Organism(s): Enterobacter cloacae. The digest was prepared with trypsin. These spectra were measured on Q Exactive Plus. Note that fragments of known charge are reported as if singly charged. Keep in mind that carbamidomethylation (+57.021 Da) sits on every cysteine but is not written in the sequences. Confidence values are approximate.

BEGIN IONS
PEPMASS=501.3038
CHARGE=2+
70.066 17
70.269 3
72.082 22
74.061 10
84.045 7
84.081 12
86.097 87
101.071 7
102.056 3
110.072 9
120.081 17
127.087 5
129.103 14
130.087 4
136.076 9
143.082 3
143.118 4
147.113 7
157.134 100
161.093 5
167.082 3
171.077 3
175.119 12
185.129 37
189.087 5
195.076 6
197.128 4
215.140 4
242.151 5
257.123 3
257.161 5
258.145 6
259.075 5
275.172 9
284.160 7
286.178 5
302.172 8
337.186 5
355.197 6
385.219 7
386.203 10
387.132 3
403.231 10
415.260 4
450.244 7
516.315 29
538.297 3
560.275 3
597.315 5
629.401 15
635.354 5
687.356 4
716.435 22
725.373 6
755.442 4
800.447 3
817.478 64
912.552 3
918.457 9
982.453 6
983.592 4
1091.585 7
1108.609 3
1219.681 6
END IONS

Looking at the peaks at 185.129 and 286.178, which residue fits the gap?
The step is 101.049; threonine (T) has residue mass 101.048 and matches it.

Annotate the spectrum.
  147.11 y1 +K
  275.17 y2 +Q
  403.23 y3 +Q
  516.32 y4 +L
  629.40 y5 +I
  716.44 y6 +S
  817.48 y7 +T
  185.13 b2 +AI
  286.18 b3 +T
  129.10 y1-H2O
  130.09 y1-NH3
  257.16 y2-H2O
  258.15 y2-NH3
  385.22 y3-H2O
  386.20 y3-NH3
  800.45 y7-NH3
  912.55 y8-H2O
  355.20 b4-H2O
  157.13 a2
  161.09 internal TS-CO
  171.08 internal TS-H2O
  189.09 internal TS
  197.13 internal IT-H2O
  215.14 internal IT
  242.15 internal LQ
  257.12 internal QQ
  284.16 internal ITS-H2O
  302.17 internal ITS
  74.06 imm. T
  84.05 imm. Q-NH3
  84.08 imm. K-NH3
  86.10 imm. L/I
  101.07 imm. Q

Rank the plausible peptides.
AITSILQQK
How sure: almost certain

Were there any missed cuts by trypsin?
There are none.